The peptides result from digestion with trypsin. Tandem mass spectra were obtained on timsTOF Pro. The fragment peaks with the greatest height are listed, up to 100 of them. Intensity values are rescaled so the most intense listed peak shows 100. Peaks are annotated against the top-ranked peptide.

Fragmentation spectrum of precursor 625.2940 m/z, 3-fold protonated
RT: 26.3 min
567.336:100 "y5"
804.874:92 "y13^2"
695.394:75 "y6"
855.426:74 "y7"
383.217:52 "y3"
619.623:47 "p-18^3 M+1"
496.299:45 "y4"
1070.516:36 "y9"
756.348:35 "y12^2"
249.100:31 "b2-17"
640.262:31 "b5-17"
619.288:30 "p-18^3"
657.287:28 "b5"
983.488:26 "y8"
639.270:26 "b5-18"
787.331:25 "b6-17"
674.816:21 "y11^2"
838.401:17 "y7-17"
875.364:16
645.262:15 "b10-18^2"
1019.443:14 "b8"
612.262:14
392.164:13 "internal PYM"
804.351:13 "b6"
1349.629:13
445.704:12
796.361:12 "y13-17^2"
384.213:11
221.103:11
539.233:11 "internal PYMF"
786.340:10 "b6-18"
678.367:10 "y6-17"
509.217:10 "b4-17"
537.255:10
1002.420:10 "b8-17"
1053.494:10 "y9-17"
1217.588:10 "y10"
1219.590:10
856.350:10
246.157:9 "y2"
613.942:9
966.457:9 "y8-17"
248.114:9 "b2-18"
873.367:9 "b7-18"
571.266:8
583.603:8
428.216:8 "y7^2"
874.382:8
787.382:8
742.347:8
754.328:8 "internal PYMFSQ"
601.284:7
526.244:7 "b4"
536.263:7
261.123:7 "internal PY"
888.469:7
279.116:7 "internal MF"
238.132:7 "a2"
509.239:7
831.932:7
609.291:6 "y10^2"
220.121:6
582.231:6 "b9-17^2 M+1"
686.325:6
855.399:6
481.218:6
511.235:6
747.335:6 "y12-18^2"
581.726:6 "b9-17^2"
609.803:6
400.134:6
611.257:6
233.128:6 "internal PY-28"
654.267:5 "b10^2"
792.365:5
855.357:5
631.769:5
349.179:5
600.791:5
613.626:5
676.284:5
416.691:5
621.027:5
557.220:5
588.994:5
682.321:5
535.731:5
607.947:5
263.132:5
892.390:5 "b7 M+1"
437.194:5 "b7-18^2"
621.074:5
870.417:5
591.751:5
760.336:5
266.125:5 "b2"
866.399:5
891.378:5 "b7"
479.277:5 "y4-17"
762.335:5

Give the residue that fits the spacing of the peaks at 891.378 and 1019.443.
The difference is 128.065, which corresponds to glutamine (Q), residue mass 128.059.

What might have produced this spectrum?
QHPYMFSQC[Carbamidomethyl]QAIHAR (confident, 99%)